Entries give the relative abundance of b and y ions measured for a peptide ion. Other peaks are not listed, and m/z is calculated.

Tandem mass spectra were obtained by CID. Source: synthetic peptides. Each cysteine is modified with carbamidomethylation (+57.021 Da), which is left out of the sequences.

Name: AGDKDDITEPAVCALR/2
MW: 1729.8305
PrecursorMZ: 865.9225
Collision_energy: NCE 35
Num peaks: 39
244.093 1 b3+
288.203 1 y2+
359.240 3 y3+
372.188 3 b4+
458.239 1 y8++
473.212 1 b9++
487.215 9 b5+
519.271 15 y4+
521.738 1 b10++
557.257 1 b11++
565.305 1 y10++
602.242 15 b6+
606.791 1 b12++
618.339 4 y5+
622.819 1 y11++
680.332 1 y12++
689.376 2 y6+
715.326 36 b7+
722.325 1 b14++
744.380 13 y13++
778.867 1 b15++
786.429 100 y7+
801.893 6 y14++
816.373 12 b8+
830.404 2 y15++
915.472 28 y8+
945.416 43 b9+
1016.519 79 y9+
1042.469 1 b10+
1113.506 3 b11+
1129.603 25 y10+
1212.574 8 b12+
1244.630 18 y11+
1359.657 19 y12+
1372.605 2 b13+
1443.642 1 b14+
1487.752 1 y13+
1556.726 3 b15+
1659.801 1 y15+

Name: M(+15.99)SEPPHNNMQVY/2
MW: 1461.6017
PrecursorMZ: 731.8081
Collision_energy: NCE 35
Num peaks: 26
235.075 3 b2+
281.150 5 y2+
348.145 1 b6++
364.117 9 b3+
405.166 1 b7++
409.208 2 y3+
461.170 1 b4+
462.187 1 b8++
540.249 1 y4+
550.253 7 y9++
591.737 36 b10++
614.774 2 y10++
641.271 100 b11++
654.292 2 y5+
695.282 3 b6+
768.334 1 y6+
809.325 1 b7+
905.393 1 y7+
923.368 2 b8+
1002.446 1 y8+
1054.408 6 b9+
1099.499 19 y9+
1182.467 13 b10+
1228.542 1 y10+
1281.535 1 b11+
1315.574 1 y11+

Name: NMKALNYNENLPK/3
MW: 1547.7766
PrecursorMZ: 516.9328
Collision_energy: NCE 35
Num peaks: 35
147.113 1 y1+
179.128 1 y3++
223.115 29 b4++
236.150 1 y4++
244.166 40 y2+
246.091 19 b2+
300.671 3 y5++
336.679 6 b6++
357.250 15 y3+
357.693 15 y6++
374.186 5 b3+
418.210 17 b7++
439.224 34 y7++
445.223 6 b4+
471.293 19 y4+
475.232 23 b8++
496.246 32 y8++
539.753 14 b9++
552.788 2 y9++
558.307 11 b5+
588.306 10 y10++
596.774 13 b10++
600.335 33 y5+
652.354 53 y11++
653.316 100 b11++
672.350 24 b6+
701.843 9 b12++
714.378 34 y6+
717.874 15 y12++
835.413 7 b7+
877.441 12 y7+
991.484 1 y8+
1078.499 1 b9+
1175.605 1 y10+
1192.542 1 b10+

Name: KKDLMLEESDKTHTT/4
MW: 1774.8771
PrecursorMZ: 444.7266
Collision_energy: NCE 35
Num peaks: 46
129.102 2 b2++
162.441 1 b4+++
186.616 1 b3++
196.443 1 y5+++
206.121 1 b5+++
221.113 13 y2+
230.114 1 y4++
234.785 2 y6+++
243.158 9 b4++
257.197 1 b2+
294.161 4 y5++
308.678 20 b5++
358.172 2 y3+
365.220 12 b6++
372.224 6 b3+
395.190 16 y7++
397.197 3 b10+++
429.741 41 b7++
459.220 13 y4+
459.712 13 y8++
473.578 2 b12+++
485.308 8 b4+
494.263 10 b8++
519.264 11 b13+++
537.779 5 b9++
549.935 23 y14+++
552.947 35 b14+++
580.775 100 y10++
587.315 6 y5+
595.292 9 b10++
616.349 10 b5+
646.295 11 y11++
659.340 1 b11++
702.342 4 y6+
729.433 3 b6+
760.351 1 y13++
778.393 1 b13++
789.374 3 y7+
824.398 1 y14++
828.917 1 b14++
858.475 1 b7+
918.416 2 y8+
987.518 1 b8+
1047.459 1 y9+
1074.550 1 b9+
1189.577 1 b10+

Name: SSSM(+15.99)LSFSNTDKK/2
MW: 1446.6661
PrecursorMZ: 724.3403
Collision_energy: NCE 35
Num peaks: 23
262.103 1 b3+
275.208 5 y2+
390.235 1 y3+
409.139 1 b4+
491.282 1 y4+
522.223 2 b5+
593.792 4 y10++
605.325 4 y5+
609.255 1 b6+
637.308 9 y11++
651.288 3 b12++
692.357 100 y6+
756.323 1 b7+
839.426 5 y7+
843.355 1 b8+
926.458 12 y8+
957.398 1 b9+
1039.542 5 y9+
1058.446 1 b10+
1173.473 6 b11+
1186.577 1 y10+
1273.609 1 y11+
1301.568 2 b12+

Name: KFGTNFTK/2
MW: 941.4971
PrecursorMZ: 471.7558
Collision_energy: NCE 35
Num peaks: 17
147.113 2 y1+
248.160 2 y2+
276.171 3 b2+
333.192 1 b3+
334.174 1 y6++
348.179 1 b6++
395.229 1 y3+
398.703 1 b7++
407.708 1 y7++
434.240 1 b4+
509.272 1 y4+
548.283 1 b5+
610.320 2 y5+
667.341 39 y6+
695.351 4 b6+
796.399 14 b7+
814.409 100 y7+

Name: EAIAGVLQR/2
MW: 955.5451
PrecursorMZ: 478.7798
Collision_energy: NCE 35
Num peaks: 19
175.119 9 y1+
201.087 10 b2+
258.169 1 y4++
303.178 24 y2+
314.171 14 b3+
322.198 6 y6++
378.740 18 y7++
385.208 12 b4+
414.259 1 y8++
416.262 100 y3+
442.230 3 b5+
515.330 13 y4+
541.298 8 b6+
572.352 77 y5+
643.389 54 y6+
654.382 5 b7+
756.473 10 y7+
782.441 3 b8+
827.510 1 y8+

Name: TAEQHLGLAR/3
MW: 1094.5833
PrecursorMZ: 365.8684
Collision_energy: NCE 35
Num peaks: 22
173.092 17 b2+
175.119 1 y1+
180.124 1 y3++
246.156 1 y2+
265.176 2 y5++
284.130 2 b5++
302.135 2 b3+
333.706 3 y6++
340.672 1 b6++
369.182 1 b7++
397.735 7 y7++
416.262 9 y4+
425.725 1 b8++
430.193 1 b4+
462.257 100 y8++
497.775 35 y9++
529.346 2 y5+
567.252 2 b5+
666.405 2 y6+
680.336 1 b6+
737.358 1 b7+
794.463 1 y7+

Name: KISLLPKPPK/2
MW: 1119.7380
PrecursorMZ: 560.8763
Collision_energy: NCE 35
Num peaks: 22
242.186 13 b2+
244.166 17 y2+
278.197 2 b5++
329.218 6 b3+
340.229 3 y6++
341.218 86 y3+
439.297 9 b8++
440.287 8 y8++
442.302 12 b4+
469.313 7 y4+
487.823 14 b9++
496.829 73 y9++
555.386 23 b5+
566.366 23 y5+
652.439 15 b6+
679.450 32 y6+
780.534 45 b7+
792.534 16 y7+
877.587 20 b8+
879.566 100 y8+
974.640 18 b9+
992.650 59 y9+

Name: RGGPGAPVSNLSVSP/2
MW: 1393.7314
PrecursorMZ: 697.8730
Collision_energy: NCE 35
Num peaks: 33
203.103 3 y2+
214.130 1 b2+
271.151 1 b3+
297.161 1 b7++
302.171 1 y3+
368.204 1 b4+
389.203 1 y4+
390.212 1 b9++
425.226 1 b5+
447.233 1 b10++
496.263 6 b6+
502.287 1 y5+
503.775 2 b11++
547.291 3 b12++
593.315 2 b7+
596.825 20 b13++
616.330 1 y6+
640.341 100 b14++
692.384 1 b8+
703.362 1 y7+
779.416 1 b9+
802.430 1 y8+
893.459 1 b10+
899.483 4 y9+
970.520 1 y10+
1006.543 4 b11+
1027.542 1 y11+
1093.575 3 b12+
1124.595 1 y12+
1181.616 1 y13+
1192.643 22 b13+
1238.638 1 y14+
1279.675 3 b14+